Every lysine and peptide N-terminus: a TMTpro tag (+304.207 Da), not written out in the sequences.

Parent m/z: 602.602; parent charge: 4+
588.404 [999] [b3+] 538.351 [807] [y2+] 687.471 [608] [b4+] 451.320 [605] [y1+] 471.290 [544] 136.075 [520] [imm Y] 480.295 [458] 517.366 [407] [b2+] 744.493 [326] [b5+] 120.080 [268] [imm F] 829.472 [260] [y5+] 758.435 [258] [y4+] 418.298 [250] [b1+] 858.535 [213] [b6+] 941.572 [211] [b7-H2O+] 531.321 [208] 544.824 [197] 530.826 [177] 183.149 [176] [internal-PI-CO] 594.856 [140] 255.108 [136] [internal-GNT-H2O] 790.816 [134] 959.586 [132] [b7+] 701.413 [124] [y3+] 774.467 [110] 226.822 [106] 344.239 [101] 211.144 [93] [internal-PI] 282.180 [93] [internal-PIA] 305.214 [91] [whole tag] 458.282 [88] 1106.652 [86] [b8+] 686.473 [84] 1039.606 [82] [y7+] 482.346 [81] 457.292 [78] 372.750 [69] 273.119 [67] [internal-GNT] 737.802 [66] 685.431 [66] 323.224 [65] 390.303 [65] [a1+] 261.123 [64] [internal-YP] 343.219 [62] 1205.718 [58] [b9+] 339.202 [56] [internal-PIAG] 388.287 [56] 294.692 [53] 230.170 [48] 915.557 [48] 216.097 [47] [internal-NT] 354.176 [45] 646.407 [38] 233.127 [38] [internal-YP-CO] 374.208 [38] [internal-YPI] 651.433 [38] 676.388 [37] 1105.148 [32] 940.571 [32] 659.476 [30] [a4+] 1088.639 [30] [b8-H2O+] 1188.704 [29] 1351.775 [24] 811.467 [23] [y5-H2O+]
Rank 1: LVAVGNTFVYPIAGYSK
Match probability: 0.99
Other contenders: nothing close
Mods: only the fixed ones; Molecular formula: C102[13C]14H181N21[15N]4O29; Calculated monoisotopic mass: 2406.3808 Da; Backbone bonds with an ion: 15 of 16; Precursor neutral mass: 2406.379 Da; Residues the ladder does not order: P11-I12

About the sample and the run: Cleaved with trypsin. Instrument = Orbitrap Fusion Lumos.